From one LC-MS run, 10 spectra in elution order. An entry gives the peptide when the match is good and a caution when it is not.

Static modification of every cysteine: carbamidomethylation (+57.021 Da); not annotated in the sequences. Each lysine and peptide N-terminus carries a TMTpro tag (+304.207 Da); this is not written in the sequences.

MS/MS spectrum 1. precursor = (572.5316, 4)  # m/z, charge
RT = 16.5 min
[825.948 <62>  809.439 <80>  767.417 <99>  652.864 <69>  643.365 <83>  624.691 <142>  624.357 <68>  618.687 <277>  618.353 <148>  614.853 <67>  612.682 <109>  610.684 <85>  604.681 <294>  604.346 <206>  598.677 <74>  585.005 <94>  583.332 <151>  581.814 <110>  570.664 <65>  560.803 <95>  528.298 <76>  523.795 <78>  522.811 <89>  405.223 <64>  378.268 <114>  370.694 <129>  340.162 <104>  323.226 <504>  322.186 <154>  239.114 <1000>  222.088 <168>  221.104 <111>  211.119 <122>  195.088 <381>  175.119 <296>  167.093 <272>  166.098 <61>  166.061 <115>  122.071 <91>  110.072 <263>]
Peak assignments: 175.119 (y1), 643.365 (y6), 322.186 (y6(2+)), 528.298 (y5-18), 809.439 (y8-98), 405.223 (y8-98(2+)), 110.072 (imm(H))
Proposed sequence: T(+79.97)HTTALAGRSPS(+79.97)PASGRR, probability 30% or THTTALAGRS(+79.97)PS(+79.97)PASGRR, probability 20% or another sequence or form, probability 50%

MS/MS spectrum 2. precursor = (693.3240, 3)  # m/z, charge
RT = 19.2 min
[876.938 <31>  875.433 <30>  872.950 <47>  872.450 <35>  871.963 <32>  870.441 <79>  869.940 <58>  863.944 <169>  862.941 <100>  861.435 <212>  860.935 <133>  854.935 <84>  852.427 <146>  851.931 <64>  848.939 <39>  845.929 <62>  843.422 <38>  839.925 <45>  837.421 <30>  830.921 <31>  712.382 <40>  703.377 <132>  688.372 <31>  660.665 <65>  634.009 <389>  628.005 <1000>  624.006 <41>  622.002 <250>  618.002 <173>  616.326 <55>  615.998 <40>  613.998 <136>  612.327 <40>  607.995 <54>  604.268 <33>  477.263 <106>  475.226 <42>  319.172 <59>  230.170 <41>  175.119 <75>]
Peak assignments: 175.119 (y1), 319.172 (y3), 477.263 (b2), 475.226 (y5-98), 604.268 (y6-98), 660.665 (prec-98(3+))
Proposed sequence: GDS(+79.97)KGSRESS(+79.97)GSR, probability 30% or GDSKGS(+79.97)RESS(+79.97)GSR, probability 25% or GDS(+79.97)KGSRES(+79.97)SGSR, probability 15% or GDSKGS(+79.97)RES(+79.97)SGSR, probability 15% or another sequence or form, probability 15%
Protein: Bcl-2-associated transcription factor 1 (BCLAF1, Q9NYF8)
Species: Homo sapiens

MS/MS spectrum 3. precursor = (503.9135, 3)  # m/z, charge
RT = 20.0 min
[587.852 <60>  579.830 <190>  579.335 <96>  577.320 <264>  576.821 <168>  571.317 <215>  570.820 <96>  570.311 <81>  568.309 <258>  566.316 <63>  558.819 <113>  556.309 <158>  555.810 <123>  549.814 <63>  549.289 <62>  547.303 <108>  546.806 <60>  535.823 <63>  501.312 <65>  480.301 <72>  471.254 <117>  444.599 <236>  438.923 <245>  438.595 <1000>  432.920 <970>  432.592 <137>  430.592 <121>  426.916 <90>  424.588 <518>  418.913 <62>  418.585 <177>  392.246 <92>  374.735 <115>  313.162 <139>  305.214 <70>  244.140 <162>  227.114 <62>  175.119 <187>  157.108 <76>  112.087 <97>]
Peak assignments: 175.119 (y1), 392.246 (b1), 374.735 (b4(2+)), 501.312 (b6(2+)), 157.108 (y1-18), 244.140 (y2-98), 535.823 (b7-98(2+)), 471.254 (prec-98(3+)), 112.087 (imm(R-17)), 305.214 (intact tag)
Proposed sequence: SISRPRS(+79.97)S(+79.97)R, probability 85% or another sequence or form, probability 15%
Molecular formula: C49[13C]7H103N19[15N]2O23P2
Mass error: +0.0 ppm
Protein: Serine/arginine-rich splicing factor 7 (SRSF7, Q16629)
Species: Homo sapiens

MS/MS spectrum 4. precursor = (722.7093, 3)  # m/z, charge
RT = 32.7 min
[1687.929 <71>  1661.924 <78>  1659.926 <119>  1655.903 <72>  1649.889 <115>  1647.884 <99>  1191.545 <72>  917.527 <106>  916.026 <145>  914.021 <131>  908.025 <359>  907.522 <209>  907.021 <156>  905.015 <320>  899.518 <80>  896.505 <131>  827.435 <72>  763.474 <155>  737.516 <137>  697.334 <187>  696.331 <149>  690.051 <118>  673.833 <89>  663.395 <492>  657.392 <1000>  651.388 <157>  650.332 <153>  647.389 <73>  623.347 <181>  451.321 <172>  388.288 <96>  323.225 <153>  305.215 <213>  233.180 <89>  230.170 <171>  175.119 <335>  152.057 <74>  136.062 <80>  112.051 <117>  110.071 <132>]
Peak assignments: 175.119 (y1), 737.516 (b1), 763.474 (y4-98), 690.051 (prec-98(3+)), 305.215 (intact tag)
Proposed sequence: KAQSS(+79.97)DSS(+79.97)KR, probability 25% or KAQSS(+79.97)DS(+79.97)SKR, probability 20% or KAQS(+79.97)SDSS(+79.97)KR, probability 15% or KAQS(+79.97)SDS(+79.97)SKR, probability 15% or another sequence or form, probability 25%

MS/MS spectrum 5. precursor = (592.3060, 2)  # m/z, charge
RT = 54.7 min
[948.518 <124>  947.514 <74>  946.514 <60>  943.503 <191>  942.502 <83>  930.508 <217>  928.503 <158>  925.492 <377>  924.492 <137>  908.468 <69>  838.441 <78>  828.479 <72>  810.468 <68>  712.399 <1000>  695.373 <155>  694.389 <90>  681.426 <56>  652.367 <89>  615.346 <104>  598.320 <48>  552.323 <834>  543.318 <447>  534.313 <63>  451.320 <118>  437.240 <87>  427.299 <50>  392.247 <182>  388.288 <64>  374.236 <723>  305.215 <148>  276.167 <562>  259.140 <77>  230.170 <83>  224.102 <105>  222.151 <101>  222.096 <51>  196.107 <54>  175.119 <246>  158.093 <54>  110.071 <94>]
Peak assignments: 175.119 (y1), 276.167 (y2), 615.346 (y5), 712.399 (y6), 158.093 (y1-17), 259.140 (y2-17), 598.320 (y5-17), 694.389 (y6-18), 695.373 (y6-17), 681.426 (b4-98), 810.468 (b5-98), 543.318 (prec-98(2+)), 437.240 (internal PPLE), 305.215 (intact tag)
Proposed sequence: S(+79.97)PPLETR, probability 99%
Molecular formula: C42[13C]7H84N11[15N]2O18P
Mass error: +0.3 ppm
Protein: Transcription regulator protein BACH2 (BACH2, Q9BYV9)
Species: Homo sapiens

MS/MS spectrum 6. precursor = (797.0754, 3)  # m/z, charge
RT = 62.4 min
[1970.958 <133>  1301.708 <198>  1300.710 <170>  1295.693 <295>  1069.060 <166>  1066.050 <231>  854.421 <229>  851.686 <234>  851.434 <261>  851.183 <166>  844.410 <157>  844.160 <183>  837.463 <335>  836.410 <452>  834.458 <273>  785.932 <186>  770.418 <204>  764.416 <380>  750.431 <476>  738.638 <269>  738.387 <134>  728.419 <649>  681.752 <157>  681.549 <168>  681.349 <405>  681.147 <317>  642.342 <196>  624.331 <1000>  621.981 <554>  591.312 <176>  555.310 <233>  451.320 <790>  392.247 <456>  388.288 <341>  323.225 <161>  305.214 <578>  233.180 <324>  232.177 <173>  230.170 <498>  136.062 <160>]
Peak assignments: 451.320 (y1), 750.431 (y4), 837.463 (y5), 728.419 (y8(2+)), 785.932 (y9(2+)), 834.458 (y10(2+)), 392.247 (b1), 555.310 (b2), 624.331 (b3-98), 836.410 (b5-98), 764.416 (prec-98(3+)), 305.214 (intact tag)
Proposed sequence: SYS(+79.97)PDGKESPSDK, probability 99%
Molecular formula: C82[13C]21H165N18[15N]6O37P
Mass error: +0.5 ppm
Protein: Matrin-3 (MATR3, P43243)
Species: Homo sapiens

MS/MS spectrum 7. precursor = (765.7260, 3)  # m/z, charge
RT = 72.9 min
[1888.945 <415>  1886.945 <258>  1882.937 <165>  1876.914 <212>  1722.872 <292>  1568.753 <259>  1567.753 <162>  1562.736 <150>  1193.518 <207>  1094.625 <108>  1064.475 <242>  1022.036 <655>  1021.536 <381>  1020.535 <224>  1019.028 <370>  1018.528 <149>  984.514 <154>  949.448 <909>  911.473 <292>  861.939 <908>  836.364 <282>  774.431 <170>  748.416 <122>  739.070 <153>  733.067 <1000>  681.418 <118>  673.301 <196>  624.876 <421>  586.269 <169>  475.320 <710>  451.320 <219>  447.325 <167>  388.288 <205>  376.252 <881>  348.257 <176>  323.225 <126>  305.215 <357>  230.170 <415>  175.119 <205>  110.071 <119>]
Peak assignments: 175.119 (y1), 376.252 (b1), 475.320 (b2), 624.876 (b6(2+)), 681.418 (b7(2+)), 586.269 (y8-98), 673.301 (y9-98), 836.364 (y10-98), 949.448 (y11-98), 1064.475 (y12-98), 1193.518 (y13-98), 1722.872 (y15-98), 861.939 (y15-98(2+)), 911.473 (y16-98(2+)), 348.257 (a1), 447.325 (a2), 733.067 (prec-98(3+)), 774.431 (internal PKED), 305.215 (intact tag)
Proposed sequence: AVPKEDIYSGGGGGGS(+79.97)R, probability 90% or AVPKEDIYS(+79.97)GGGGGGSR, probability 10%
Molecular formula: C83[13C]14H158N23[15N]4O34P
Mass error: +0.4 ppm
Protein: Heterogeneous nuclear ribonucleoprotein A0 (HNRNPA0, Q13151)
Species: Homo sapiens

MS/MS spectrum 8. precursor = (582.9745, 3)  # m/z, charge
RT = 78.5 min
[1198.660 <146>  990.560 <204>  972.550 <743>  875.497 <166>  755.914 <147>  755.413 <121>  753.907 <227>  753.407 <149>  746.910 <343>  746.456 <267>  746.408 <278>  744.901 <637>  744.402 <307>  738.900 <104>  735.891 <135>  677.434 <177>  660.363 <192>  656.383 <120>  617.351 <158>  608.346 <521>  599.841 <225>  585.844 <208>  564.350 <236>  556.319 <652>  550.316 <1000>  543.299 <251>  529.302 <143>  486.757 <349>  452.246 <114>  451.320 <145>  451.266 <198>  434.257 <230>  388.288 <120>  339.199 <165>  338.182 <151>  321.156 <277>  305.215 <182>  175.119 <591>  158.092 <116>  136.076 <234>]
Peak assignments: 175.119 (y1), 338.182 (y2), 451.266 (y3), 564.350 (y4), 677.434 (y5), 434.257 (b1), 339.199 (b3(2+)), 452.246 (b5(2+)), 158.092 (y1-17), 321.156 (y2-17), 746.456 (y6-98), 875.497 (y7-98), 972.550 (y8-98), 608.346 (y10-98(2+)), 660.363 (b3-17), 486.757 (b6-98(2+)), 543.299 (b7-98(2+)), 599.841 (b8-98(2+)), 656.383 (b9-98(2+)), 550.316 (prec-98(3+)), 136.076 (imm(Y)), 305.215 (intact tag)
Proposed sequence: ESRPES(+79.97)IIIYR, probability 99%
Molecular formula: C68[13C]7H125N18[15N]2O25P
Mass error: -1.2 ppm
Protein: Transmembrane protein 169 (TMEM169, Q96HH4)
Species: Homo sapiens

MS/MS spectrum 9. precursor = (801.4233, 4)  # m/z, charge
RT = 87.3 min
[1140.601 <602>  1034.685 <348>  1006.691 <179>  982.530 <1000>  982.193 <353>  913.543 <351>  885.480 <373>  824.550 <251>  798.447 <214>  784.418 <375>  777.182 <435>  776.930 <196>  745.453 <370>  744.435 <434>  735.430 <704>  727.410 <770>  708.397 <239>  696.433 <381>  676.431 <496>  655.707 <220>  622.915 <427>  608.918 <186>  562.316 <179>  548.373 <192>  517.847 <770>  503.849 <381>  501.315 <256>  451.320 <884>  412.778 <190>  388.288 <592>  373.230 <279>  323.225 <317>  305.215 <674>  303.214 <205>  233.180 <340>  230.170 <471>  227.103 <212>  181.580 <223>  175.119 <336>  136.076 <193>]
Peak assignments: 175.119 (y1), 501.315 (y5), 727.410 (y7), 798.447 (y8), 885.480 (y9), 982.530 (y10), 1140.601 (y12), 776.930 (prec-98(4+)), 136.076 (imm(Y)), 305.215 (intact tag), 777.182 (prec-98(4+) M+1)
Proposed sequence: GIY(+79.97)ASERPKSLGDASPSAPEVVGAR, probability 85% or another sequence or form, probability 15%
Molecular formula: C124[13C]14H227N34[15N]4O46P
Mass error: -1.2 ppm
Protein: Dapper homolog 3 (DACT3, Q96B18)
Species: Homo sapiens

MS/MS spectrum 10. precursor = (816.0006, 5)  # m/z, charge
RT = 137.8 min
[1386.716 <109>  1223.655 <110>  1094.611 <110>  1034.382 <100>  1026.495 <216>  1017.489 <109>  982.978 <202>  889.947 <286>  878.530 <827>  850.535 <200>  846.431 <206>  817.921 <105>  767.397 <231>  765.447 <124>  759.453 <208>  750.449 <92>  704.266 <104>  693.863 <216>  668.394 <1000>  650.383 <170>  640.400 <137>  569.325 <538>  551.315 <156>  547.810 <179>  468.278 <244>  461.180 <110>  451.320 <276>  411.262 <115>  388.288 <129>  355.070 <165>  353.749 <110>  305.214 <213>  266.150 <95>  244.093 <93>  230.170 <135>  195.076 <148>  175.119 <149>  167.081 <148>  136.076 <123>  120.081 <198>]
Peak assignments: 175.119 (y1), 353.749 (y3(2+)), 411.262 (y4(2+)), 1094.611 (y7), 547.810 (y7(2+)), 1223.655 (y8), 1386.716 (y9), 693.863 (y9(2+)), 767.397 (y10(2+)), 817.921 (y11(2+)), 846.431 (y12(2+)), 889.947 (y13(2+)), 982.978 (y15(2+)), 1026.495 (y16(2+)), 468.278 (b1), 569.325 (b2), 668.394 (b3), 765.447 (b4), 878.530 (b5), 1017.489 (y16-18(2+)), 551.315 (b2-18), 650.383 (b3-18), 640.400 (a3), 850.535 (a5), 244.093 (internal QD), 461.180 (internal PS(+79.97)PV), 704.266 (internal PS(+79.97)PVQD), 120.081 (imm(F)), 136.076 (imm(Y)), 305.214 (intact tag)
Proposed sequence: YTVPLPS(+79.97)PVQDSENLSGESGTFYEGTDDKVR, probability 70% or YTVPLPSPVQDS(+79.97)ENLSGESGTFYEGTDDKVR, probability 15% or YTVPLPSPVQDSENLS(+79.97)GESGTFYEGTDDKVR, probability 10%
Protein: Microtubule-associated protein 2 (MAP2, P11137)
Species: Homo sapiens

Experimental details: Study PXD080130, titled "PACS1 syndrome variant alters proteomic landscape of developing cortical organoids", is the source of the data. Taxonomy: Homo sapiens. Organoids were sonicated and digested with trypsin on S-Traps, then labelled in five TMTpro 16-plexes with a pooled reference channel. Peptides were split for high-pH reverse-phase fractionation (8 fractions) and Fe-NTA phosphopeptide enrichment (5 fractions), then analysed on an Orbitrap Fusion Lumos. Conditions of this sample: material: cortical organoids. Enzyme: trypsin. Which instrument and fragmentation? Orbitrap Fusion Lumos and HCD.